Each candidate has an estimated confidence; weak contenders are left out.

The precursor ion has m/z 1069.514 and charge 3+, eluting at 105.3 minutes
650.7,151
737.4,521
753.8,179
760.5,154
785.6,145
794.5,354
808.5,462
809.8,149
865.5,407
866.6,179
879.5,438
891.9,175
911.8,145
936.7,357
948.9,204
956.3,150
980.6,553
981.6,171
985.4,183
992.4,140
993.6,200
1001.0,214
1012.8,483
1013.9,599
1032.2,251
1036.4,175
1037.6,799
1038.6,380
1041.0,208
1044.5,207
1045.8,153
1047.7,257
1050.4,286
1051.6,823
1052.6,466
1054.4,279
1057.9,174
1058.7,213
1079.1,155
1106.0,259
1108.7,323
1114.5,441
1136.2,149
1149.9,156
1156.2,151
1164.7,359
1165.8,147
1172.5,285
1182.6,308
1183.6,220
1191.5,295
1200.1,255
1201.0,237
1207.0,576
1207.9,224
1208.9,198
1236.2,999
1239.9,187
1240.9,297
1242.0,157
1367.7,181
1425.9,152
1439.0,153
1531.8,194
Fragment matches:
737.4  y7+
808.5  y8+ +A
879.5  y9+ +A
980.6  y10+ +T
1051.6  y11+ +A
1182.6  y12+ +M
1001.0  y19++
1012.8  b16++
1114.5  b18++ +MA
1164.7  b19++ +T
1200.1  b20++ +A
981.6  y10+ 13C
1052.6  y11+ 13C
1183.6  y12+ 13C
Sequence: DIK[Carbamidomethyl]EKLC[Carbamidomethyl]YVALDFENEMATAASSSSLEK [20%] or DIKEK[Carbamidomethyl]LC[Carbamidomethyl]YVALDFENEMATAASSSSLEK [20%] or [Carbamidomethyl]-DIKEKLC[Carbamidomethyl]YVALDFENEMATAASSSSLEK [10%] or DIKE[Carbamidomethyl]KLC[Carbamidomethyl]YVALDFENEMATAASSSSLEK [5%]

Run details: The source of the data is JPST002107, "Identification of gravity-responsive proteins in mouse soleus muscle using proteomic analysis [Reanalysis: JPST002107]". In terms of species, the sample is from Mus musculus. Proteolysis: trypsin. Instrument = LTQ Orbitrap Elite; fragmentation = CID. Fragment tolerance: 0.5 m/z.